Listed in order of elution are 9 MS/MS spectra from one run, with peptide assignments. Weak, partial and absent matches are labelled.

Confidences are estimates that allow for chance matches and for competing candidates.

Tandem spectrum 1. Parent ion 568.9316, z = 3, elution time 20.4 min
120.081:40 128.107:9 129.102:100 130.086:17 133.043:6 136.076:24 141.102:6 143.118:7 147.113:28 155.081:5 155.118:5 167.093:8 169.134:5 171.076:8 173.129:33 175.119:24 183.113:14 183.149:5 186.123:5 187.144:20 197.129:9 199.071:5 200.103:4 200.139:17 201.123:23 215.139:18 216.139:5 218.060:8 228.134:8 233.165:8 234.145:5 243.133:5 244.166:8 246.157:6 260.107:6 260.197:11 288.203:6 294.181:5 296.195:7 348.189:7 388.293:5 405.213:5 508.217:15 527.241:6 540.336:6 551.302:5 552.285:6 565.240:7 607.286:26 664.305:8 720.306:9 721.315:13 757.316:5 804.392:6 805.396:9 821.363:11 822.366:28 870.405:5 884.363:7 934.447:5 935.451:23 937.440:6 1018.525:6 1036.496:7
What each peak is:
147.113: y1
234.145: y2
348.189: y3
508.217: y4
607.286: y5
935.451: y8
527.241: b4
884.363: b8
129.102: y1-H2O
130.086: y1-NH3
804.392: y7-NH3
120.081: imm. F
133.043: imm. C(cam)
Hits:
- [Carbamidomethyl]-FNAHGDANTIVC[Carbamidomethyl]NSK (70%)

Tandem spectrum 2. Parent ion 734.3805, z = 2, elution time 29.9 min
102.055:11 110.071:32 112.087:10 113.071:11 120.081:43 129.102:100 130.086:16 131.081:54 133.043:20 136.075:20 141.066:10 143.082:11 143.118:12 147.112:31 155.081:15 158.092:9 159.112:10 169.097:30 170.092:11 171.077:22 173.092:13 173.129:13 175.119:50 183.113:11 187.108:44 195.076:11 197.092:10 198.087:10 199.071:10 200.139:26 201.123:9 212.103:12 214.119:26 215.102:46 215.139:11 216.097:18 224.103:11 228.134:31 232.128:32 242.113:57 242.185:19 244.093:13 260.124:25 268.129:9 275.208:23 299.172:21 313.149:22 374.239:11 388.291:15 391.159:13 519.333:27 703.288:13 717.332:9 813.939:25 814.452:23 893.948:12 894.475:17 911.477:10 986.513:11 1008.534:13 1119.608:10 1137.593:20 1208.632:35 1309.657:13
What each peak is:
147.112: y1
275.208: y2
388.291: y3
519.333: y4
1137.593: y9
1208.632: y10
260.124: b2
703.288: b6
129.102: y1-H2O
130.086: y1-NH3
242.113: b2-H2O
313.149: b3-H2O
131.081: a1
232.128: a2
391.159: int NEF
102.055: imm. E
120.081: imm. F
Hits:
- [Carbamidomethyl]-TTAENEFVMLKK (70%)

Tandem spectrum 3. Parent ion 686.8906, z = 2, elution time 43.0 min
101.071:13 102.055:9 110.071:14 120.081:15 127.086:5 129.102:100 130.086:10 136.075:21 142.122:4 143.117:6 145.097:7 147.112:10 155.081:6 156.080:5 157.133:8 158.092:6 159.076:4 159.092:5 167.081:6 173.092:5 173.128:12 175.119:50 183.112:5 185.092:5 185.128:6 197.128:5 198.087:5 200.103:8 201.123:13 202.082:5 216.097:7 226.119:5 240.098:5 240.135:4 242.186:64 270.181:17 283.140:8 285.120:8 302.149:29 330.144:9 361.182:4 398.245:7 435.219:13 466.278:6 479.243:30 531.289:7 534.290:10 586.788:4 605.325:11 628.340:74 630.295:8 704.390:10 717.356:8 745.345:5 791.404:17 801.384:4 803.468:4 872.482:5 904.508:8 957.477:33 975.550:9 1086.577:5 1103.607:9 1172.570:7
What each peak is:
147.112: y1
435.219: y5
534.290: y6
605.325: y7
704.390: y8
803.468: y9
904.508: y10
975.550: y11
1103.607: y12
270.181: b2
398.245: b3
130.086: y1-NH3
1086.577: y12-NH3
129.102: a1
242.186: a2
202.082: int GSG
101.071: imm. Q
Hits:
- [Carbamidomethyl]-VLQATVVAVGSGSK (65%)

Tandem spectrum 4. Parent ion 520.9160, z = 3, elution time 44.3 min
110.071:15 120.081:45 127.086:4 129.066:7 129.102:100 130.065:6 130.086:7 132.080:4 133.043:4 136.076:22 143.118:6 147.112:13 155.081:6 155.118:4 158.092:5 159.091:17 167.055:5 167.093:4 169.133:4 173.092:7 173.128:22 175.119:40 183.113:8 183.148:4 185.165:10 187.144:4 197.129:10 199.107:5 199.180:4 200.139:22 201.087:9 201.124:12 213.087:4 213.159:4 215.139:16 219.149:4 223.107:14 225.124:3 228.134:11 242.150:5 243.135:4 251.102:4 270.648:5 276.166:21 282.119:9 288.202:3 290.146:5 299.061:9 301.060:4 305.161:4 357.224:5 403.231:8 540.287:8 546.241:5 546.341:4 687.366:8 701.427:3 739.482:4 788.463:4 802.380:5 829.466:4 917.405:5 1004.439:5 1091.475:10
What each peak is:
175.119: y1
290.146: y2
403.231: y3
540.287: y4
270.648: y4^2+
802.380: y6
917.405: y7
1004.439: y8
1091.475: y9
546.241: y9^2+
228.134: b2
158.092: y1-NH3
129.102: a1
200.139: a2
173.092: int AE-CO
173.128: int LS-CO
183.113: int LS-H2O
201.087: int AE
201.124: int LS
215.139: int EL-CO
225.124: int EL-H2O
243.135: int EL
110.071: imm. H
120.081: imm. F
Hits:
- [Carbamidomethyl]-VAELSSDDFHLDR (70%)

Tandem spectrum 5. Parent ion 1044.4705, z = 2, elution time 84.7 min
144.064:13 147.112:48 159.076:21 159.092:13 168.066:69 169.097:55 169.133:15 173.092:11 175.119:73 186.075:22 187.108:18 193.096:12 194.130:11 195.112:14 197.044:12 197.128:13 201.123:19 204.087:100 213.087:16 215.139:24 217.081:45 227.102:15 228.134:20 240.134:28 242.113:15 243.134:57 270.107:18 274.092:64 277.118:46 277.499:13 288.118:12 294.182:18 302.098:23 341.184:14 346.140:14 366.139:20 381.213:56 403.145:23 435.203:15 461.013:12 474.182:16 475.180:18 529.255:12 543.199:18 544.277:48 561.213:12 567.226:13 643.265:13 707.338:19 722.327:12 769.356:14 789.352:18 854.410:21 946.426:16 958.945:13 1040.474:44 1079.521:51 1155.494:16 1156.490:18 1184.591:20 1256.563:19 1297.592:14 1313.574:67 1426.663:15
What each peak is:
147.112: y1
294.182: y2
381.213: y3
544.277: y4
707.338: y5
854.410: y6
1040.474: y8
1155.494: y9
1256.563: y10
1313.574: y11
1426.663: y12
187.108: b2
169.097: b2-H2O
240.134: b3-H2O
341.184: b4-H2O
270.107: int ATD-H2O
288.118: int ATD
302.098: int DAD
403.145: int TDAD
1156.490: y9 isotope
Hits:
- VSATDADIGTN[Deamidated]GEFYYSFK selected as M+2 (90%)
PTMs: deamidation on N11 | Bond coverage: 12 of 18

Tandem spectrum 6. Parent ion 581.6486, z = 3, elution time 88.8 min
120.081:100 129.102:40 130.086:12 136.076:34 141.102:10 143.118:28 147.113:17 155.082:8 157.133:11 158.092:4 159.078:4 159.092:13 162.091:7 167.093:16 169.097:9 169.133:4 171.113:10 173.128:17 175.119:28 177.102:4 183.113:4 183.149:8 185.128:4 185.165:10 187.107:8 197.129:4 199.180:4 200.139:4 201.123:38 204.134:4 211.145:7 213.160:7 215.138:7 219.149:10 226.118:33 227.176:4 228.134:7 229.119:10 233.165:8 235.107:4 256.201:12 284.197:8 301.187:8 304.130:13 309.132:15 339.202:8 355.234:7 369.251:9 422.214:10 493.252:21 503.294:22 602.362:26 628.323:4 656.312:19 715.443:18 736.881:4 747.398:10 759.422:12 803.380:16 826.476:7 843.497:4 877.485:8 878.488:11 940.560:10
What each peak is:
175.119: y1
503.294: y5
602.362: y6
715.443: y7
843.497: y8
940.560: y9
309.132: b2
422.214: b3
493.252: b4
656.312: b5
803.380: b6
158.092: y1-NH3
826.476: y8-NH3
167.093: a1
628.323: a5
143.118: int VA-CO
157.133: int IA-CO
169.097: int VS-H2O
171.113: int VA
185.128: int IA
185.165: int IV-CO
187.107: int VS
200.139: int NI-CO
213.160: int IV
226.118: int PQ
228.134: int NI
235.107: int AY
339.202: int PQI
120.081: imm. F
136.076: imm. Y
Hits:
- [Carbamidomethyl]-HNIAYFPQIVSVAAR (65%)
- H[Carbamidomethyl]NIAYFPQIVSVAAR (5%)
Localization is not certain.

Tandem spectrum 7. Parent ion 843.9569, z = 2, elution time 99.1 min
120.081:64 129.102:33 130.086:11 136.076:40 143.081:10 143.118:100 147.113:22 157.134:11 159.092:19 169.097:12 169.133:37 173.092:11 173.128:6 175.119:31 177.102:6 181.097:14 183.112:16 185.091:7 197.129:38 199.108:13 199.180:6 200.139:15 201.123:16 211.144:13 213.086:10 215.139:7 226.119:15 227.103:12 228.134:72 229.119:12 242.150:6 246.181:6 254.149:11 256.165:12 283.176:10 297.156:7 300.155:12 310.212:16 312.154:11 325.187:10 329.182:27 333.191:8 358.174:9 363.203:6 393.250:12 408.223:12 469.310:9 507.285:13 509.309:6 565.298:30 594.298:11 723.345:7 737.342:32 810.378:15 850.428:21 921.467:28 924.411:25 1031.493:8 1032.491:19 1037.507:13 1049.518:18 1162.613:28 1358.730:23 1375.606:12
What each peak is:
147.113: y1
246.181: y2
393.250: y3
565.298: y5
737.342: y7
850.428: y8
921.467: y9
1049.518: y10
1162.613: y11
1358.730: y13
228.134: b2
329.182: b3
129.102: y1-H2O
130.086: y1-NH3
1032.491: y10-NH3
408.223: b4-H2O
143.118: a1
200.139: a2
169.133: int PV-CO
181.097: int TP-H2O
197.129: int PV
199.108: int TP
242.150: int LQ
310.212: int PVL
509.309: int PVLQA
120.081: imm. F
Hits:
- [Carbamidomethyl]-LGTPVLQALGDGDFVK (70%)

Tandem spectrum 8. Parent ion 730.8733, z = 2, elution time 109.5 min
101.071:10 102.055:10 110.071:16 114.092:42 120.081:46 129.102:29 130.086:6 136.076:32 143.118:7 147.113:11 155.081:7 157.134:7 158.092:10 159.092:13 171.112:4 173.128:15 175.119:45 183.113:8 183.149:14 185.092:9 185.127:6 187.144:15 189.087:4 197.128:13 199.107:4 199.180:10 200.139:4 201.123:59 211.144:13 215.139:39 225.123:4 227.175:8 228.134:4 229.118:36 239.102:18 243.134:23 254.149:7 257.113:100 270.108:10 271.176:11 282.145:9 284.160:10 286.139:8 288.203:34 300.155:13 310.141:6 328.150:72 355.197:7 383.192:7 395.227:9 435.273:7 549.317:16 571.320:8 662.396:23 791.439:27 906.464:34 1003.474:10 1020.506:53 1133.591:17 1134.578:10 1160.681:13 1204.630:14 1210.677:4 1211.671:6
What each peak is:
175.119: y1
288.203: y2
435.273: y3
549.317: y4
662.396: y5
791.439: y6
906.464: y7
1020.506: y8
1133.591: y9
1204.630: y10
257.113: b2
328.150: b3
158.092: y1-NH3
271.176: y2-NH3
1003.474: y8-NH3
239.102: b2-H2O
310.141: b3-H2O
114.092: a1
229.118: a2
300.155: a3
157.134: int AL-CO
185.127: int AL
200.139: int LN-CO
215.139: int EI-CO
225.123: int EI-H2O
228.134: int LN
243.134: int EI
102.055: imm. E
120.081: imm. F
Hits:
- [Acetyl]-VDALNDEINFLR (80%)

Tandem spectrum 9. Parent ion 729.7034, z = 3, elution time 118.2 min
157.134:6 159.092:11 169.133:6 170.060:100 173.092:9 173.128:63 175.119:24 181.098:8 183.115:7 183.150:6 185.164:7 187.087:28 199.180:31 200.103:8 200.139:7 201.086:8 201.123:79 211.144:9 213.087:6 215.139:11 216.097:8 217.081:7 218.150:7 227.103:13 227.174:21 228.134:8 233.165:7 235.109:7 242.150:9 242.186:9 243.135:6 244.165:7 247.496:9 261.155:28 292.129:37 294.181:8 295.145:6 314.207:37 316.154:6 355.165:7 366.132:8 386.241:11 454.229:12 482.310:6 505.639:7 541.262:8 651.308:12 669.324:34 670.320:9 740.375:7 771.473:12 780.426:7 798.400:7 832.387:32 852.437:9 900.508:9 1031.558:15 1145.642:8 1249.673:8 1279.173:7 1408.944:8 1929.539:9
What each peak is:
261.155: y2
244.165: y4^2+
852.437: y7
355.165: b3
454.229: b4
541.262: b5
669.324: b6
832.387: b7
651.308: b6-H2O
Hits:
- [Carbamidomethyl]-APEVSQYIYQVYDSILKN (40%)

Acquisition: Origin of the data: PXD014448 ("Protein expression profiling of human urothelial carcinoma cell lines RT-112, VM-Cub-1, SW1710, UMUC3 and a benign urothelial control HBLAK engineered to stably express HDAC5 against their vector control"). Taxon: Homo sapiens. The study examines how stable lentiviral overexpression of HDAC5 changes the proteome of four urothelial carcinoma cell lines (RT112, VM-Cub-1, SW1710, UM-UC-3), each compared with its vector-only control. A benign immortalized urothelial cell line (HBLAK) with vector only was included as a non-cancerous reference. Sample details: strain: HBLAK; material: cultured cells; genotype: empty vector control; health: benign urothelial; medium: CnT-Prime epithelial culture medium. Enzyme: trypsin. These are HCD spectra acquired on Q Exactive.